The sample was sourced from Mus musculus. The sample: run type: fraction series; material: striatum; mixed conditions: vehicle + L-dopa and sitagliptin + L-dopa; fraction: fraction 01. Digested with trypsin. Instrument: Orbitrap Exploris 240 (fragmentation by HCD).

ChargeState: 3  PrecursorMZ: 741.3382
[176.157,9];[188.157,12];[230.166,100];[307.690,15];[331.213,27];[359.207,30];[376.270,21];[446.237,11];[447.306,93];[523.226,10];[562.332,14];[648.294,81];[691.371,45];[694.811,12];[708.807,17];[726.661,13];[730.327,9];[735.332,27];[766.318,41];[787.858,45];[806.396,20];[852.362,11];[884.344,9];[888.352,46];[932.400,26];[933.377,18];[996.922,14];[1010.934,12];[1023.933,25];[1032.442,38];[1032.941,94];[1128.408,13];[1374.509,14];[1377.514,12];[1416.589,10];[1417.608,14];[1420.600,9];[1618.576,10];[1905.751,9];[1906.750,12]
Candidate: (+229.16)-ESSDSTNTTIEDEDAK(+229.16), carrying a sodium ion in place of a proton (+21.982 Da) at an undetermined site (confidence 90%)
Protein: Calcium/calmodulin-dependent protein kinase type II subunit beta (Camk2b, P28652) | Protein positions: 393-408 | Organism: Mus musculus | Neutral mass: 2220.993 Da
Annotation: 230.166 [cleaved tag] | 331.213 [a1] | 359.207 [b1] | 376.270 [y1] | 446.237 [b2] | 447.306 [y2] | 562.332 [y3] | 648.294 [b4] | 691.371 [y4] | 735.332 [b5] | 787.858 [y12++] | 806.396 [y5] | 932.400 [y15++]